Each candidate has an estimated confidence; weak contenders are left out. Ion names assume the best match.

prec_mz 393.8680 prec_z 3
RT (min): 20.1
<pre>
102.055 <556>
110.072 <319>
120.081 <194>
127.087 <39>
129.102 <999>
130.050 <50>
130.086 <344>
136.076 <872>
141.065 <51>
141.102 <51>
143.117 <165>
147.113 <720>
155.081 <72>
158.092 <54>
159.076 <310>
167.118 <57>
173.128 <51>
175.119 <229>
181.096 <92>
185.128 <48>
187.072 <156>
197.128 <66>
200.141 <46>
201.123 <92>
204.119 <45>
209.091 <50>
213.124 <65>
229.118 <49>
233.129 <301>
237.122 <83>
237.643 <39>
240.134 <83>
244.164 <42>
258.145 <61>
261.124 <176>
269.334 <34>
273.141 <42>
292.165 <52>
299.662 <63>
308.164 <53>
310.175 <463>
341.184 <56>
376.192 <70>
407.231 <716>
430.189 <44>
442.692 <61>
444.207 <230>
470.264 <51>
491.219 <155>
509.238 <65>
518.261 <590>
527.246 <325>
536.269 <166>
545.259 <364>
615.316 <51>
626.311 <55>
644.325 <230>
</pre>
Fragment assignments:
y1 147.113
y2 310.175
y3 407.231
y3^2 204.119
y4 536.269
b2 258.145
b4 444.207
b5 545.259
b6 644.325
y1-18 129.102
y1-17 130.086
y2-18 292.165
y4-18 518.261
b2-18 240.134
b5-18 527.246
b6-18 626.311
int EG-28 159.076
int TV-28 173.128
int EG 187.072
int TV 201.123
int VE 229.118
int PY-28 233.129
int PY 261.124
E immonium 102.055
Y immonium 136.076
Match: KEGETVEPYK
Posterior probability: 99%
Runners-up: none in contention
Mods: none; Theoretical neutral mass: 1178.5819 Da; Error: +0.2 ppm; Intensity explained: 76%; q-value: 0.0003; From protein: ATP-dependent RNA helicase A (DHX9, Q08211); Taxon: Homo sapiens; Order taken from the database: K1-E2, G3-E4

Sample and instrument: Sample organism: Homo sapiens. Label-free proteomic comparison of the two craniopharyngioma subtypes, adamantinomatous (ACP) and papillary (PCP), using frozen tumor tissue. Six ACP and six PCP tumors were each analysed by single-run LC-MS/MS to find subtype-associated protein changes. Conditions of this sample: material: tumor tissue; clinical group: adamantinomatous craniopharyngioma. Proteolysis was carried out with trypsin. Spectra from Q Exactive Plus, fragmentation method HCD.